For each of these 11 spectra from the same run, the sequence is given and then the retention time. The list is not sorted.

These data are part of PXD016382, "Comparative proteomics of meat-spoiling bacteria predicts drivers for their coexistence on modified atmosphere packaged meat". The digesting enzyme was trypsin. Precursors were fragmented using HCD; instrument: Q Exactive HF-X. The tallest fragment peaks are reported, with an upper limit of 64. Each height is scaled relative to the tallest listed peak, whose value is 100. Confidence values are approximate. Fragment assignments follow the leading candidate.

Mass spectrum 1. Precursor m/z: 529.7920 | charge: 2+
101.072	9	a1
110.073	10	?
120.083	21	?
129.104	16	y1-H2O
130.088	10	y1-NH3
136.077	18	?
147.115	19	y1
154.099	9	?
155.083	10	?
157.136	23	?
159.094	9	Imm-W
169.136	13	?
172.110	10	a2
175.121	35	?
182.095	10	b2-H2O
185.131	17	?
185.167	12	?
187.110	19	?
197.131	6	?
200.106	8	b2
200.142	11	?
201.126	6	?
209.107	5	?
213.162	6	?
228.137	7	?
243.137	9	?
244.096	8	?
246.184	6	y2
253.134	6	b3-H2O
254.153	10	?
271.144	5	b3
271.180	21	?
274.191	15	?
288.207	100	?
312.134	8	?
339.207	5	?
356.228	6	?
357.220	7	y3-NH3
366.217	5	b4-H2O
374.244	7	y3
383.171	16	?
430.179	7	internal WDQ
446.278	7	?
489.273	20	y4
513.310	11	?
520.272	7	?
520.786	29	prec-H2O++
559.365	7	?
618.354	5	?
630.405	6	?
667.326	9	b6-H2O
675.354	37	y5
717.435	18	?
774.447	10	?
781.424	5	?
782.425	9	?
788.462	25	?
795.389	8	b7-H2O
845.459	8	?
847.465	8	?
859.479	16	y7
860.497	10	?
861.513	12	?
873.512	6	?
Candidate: QAALWDQVK, probability 99%
Likely co-fragmented peptide: ASIASAIAVTR (2+, m/z 530.32): y1 (175.121), y4 (446.278), y5 (559.365), y6 (630.405), y7 (717.435)
Eluted at 43.8 min

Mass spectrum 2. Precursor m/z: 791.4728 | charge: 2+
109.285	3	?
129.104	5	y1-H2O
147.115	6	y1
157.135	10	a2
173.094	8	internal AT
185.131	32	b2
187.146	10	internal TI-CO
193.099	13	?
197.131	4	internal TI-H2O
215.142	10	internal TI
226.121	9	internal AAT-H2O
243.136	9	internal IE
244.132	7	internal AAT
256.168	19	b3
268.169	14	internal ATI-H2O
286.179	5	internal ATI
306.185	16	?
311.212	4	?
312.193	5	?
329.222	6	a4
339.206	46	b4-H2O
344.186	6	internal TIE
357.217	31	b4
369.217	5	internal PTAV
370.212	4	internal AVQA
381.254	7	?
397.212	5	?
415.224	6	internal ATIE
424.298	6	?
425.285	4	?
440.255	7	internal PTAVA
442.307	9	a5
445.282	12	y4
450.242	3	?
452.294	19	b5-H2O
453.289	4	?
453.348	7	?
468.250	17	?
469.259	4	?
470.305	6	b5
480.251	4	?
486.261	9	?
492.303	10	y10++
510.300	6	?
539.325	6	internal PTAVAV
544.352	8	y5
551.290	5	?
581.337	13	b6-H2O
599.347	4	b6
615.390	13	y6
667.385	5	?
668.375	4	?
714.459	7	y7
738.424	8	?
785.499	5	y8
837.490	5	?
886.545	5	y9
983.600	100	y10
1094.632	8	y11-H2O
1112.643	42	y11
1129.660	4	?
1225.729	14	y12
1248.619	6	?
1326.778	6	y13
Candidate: LAATIEPTAVAVQAVK, probability 99%
Eluted at 49.6 min

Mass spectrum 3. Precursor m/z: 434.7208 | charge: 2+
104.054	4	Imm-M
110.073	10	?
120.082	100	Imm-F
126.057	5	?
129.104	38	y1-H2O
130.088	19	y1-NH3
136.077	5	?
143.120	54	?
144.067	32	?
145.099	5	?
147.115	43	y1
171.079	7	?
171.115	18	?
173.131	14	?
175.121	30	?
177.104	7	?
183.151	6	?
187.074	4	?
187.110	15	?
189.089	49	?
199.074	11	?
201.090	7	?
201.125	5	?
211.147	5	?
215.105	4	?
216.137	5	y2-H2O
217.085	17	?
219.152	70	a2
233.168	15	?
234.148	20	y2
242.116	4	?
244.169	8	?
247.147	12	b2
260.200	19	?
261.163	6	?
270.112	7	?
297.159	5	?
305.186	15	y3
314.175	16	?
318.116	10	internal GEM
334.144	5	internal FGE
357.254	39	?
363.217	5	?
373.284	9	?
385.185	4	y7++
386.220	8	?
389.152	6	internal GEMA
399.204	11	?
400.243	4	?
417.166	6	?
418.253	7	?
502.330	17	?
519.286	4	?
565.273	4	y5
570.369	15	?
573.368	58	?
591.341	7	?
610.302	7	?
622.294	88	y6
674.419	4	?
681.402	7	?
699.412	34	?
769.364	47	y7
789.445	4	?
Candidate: VFGEMASK, probability 99%
Eluted at 33.7 min

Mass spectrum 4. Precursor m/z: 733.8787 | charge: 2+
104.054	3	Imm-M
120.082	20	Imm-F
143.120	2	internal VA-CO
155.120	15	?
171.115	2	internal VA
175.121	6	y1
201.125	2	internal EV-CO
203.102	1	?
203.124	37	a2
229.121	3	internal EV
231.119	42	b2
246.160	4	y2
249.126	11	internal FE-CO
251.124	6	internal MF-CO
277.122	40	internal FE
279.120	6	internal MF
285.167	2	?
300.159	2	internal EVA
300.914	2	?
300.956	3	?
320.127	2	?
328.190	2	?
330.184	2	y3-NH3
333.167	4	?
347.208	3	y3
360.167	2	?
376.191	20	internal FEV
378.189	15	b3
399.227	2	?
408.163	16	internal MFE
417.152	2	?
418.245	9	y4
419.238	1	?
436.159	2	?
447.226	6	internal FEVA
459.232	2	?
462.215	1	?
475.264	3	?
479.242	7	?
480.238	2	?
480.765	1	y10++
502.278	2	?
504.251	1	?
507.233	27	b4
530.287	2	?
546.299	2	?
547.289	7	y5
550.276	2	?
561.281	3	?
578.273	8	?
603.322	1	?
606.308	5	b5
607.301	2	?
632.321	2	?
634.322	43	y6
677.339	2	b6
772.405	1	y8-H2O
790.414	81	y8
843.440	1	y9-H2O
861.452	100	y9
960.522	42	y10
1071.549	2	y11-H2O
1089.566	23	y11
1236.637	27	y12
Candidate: VMFEVAGVSEATAR, probability 99%
Eluted at 49.8 min

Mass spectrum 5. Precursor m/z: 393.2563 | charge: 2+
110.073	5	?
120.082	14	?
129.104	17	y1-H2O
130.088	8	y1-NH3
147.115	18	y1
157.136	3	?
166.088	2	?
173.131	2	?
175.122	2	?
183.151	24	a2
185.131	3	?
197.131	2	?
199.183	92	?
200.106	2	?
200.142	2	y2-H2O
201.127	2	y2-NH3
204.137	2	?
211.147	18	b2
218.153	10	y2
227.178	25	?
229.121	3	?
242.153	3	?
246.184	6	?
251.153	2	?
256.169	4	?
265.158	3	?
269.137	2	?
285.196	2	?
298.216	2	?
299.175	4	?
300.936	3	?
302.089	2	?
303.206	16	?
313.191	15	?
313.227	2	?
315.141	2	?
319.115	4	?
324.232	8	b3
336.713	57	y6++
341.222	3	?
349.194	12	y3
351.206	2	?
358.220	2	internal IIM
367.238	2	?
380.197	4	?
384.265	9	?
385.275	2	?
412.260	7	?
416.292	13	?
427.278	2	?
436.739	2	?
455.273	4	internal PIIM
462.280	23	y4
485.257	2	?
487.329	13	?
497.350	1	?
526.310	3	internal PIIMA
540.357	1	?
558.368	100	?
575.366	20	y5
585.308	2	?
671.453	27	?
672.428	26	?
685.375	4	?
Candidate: LPIIMAK, probability 99%
Eluted at 45.2 min

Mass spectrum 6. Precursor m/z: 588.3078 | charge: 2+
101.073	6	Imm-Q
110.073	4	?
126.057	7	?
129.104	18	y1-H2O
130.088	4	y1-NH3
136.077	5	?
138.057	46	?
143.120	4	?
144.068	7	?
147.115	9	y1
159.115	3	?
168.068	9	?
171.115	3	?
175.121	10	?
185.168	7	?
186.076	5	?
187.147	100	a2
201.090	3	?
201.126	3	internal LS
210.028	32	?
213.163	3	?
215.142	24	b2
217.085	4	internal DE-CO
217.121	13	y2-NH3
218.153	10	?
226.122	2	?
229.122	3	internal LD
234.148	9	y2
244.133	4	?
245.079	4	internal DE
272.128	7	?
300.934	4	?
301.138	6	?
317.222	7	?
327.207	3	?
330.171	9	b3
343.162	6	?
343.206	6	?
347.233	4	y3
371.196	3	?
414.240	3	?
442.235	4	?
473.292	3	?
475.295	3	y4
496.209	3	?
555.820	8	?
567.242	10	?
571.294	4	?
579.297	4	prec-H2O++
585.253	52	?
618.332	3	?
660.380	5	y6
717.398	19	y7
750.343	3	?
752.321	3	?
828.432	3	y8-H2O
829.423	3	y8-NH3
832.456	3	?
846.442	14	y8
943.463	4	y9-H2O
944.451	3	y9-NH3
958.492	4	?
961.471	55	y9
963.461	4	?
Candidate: TLDEGGQQLSK, probability 99%
Eluted at 29.1 min

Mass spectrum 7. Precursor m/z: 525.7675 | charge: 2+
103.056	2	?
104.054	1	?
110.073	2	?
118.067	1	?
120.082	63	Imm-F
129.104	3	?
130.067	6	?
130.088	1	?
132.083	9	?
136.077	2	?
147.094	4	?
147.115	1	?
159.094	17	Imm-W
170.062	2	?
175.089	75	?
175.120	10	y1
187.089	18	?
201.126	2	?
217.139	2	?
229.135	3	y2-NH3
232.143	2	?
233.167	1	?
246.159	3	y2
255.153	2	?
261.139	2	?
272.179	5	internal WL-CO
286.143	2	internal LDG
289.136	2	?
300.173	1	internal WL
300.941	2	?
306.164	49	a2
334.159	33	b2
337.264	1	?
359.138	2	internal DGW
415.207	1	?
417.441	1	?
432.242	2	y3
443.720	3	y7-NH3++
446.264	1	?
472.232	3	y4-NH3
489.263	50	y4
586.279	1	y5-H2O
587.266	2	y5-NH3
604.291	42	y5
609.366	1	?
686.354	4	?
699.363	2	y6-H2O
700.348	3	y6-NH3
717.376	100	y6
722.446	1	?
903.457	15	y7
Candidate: FWLDGWAR, probability 99%
Eluted at 57.7 min

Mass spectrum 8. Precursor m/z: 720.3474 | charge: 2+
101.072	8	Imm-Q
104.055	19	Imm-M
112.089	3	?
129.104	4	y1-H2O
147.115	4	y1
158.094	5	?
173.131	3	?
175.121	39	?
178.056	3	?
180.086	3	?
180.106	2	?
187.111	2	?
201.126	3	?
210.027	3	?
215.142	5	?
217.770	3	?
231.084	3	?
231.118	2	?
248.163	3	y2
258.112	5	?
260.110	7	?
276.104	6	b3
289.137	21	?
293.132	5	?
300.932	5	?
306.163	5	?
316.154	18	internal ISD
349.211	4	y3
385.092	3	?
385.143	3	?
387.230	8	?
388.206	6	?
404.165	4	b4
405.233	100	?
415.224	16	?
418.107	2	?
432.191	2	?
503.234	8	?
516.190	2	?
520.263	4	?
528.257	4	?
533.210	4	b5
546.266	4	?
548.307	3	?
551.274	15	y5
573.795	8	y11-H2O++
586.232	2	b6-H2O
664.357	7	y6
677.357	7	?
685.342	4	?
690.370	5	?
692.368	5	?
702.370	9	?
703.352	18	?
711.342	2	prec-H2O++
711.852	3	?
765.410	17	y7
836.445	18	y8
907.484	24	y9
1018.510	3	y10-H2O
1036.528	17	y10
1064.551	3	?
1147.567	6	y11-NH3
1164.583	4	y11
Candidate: SGMQEAATISDTTK, probability 99%
Eluted at 34.8 min

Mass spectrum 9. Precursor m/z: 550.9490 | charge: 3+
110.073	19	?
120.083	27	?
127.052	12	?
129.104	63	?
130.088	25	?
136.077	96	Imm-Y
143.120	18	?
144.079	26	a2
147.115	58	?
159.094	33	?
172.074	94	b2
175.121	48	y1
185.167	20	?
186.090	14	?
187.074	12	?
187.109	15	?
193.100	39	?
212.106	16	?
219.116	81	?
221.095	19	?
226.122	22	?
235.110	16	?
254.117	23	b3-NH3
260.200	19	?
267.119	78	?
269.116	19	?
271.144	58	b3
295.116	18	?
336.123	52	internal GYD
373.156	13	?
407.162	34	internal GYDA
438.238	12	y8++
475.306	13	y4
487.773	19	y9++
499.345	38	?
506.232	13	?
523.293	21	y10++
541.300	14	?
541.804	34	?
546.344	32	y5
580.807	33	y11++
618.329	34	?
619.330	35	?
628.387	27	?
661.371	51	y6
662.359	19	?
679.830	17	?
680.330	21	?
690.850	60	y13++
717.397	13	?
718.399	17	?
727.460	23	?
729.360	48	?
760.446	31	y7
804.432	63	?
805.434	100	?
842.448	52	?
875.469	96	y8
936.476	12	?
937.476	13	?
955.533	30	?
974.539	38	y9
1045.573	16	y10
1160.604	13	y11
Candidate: NGVGYDAVDVDAATKR, probability 99%
Eluted at 38.0 min

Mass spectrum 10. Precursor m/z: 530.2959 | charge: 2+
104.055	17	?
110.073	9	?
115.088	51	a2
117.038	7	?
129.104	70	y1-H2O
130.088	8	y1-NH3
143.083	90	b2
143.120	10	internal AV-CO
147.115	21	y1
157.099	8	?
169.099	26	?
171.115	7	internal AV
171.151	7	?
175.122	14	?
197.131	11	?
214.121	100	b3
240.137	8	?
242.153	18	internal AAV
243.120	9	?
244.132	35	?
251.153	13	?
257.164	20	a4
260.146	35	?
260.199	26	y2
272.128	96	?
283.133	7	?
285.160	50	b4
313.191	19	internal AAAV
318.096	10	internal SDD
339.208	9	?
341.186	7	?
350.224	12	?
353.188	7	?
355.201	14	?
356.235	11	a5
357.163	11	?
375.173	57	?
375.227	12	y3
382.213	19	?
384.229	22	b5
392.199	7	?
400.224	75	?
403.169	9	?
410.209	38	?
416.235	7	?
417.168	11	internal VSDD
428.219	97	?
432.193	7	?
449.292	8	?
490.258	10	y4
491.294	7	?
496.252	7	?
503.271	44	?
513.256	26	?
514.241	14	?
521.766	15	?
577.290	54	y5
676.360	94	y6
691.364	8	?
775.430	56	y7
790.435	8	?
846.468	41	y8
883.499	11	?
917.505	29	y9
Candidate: AAAAVVSDDLK, probability 99%
Eluted at 36.3 min

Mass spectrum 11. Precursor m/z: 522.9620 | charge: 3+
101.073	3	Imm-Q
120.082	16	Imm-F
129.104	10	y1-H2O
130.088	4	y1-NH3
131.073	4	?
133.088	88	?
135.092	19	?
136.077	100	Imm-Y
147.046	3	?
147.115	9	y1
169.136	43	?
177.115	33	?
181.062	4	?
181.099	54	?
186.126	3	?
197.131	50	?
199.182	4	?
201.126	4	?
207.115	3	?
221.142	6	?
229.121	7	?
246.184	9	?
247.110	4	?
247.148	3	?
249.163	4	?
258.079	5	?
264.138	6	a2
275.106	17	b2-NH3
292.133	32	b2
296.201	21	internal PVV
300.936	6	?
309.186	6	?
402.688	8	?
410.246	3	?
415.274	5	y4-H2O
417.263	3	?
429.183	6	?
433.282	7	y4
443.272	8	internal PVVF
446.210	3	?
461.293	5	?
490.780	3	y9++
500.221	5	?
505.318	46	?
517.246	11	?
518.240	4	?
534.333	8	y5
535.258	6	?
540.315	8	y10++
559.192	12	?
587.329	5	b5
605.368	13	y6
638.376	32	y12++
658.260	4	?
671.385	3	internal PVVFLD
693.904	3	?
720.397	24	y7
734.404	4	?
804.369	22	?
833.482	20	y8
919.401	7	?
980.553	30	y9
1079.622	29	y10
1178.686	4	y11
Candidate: YQPVVFLDATTGKK, probability 99%
Eluted at 47.7 min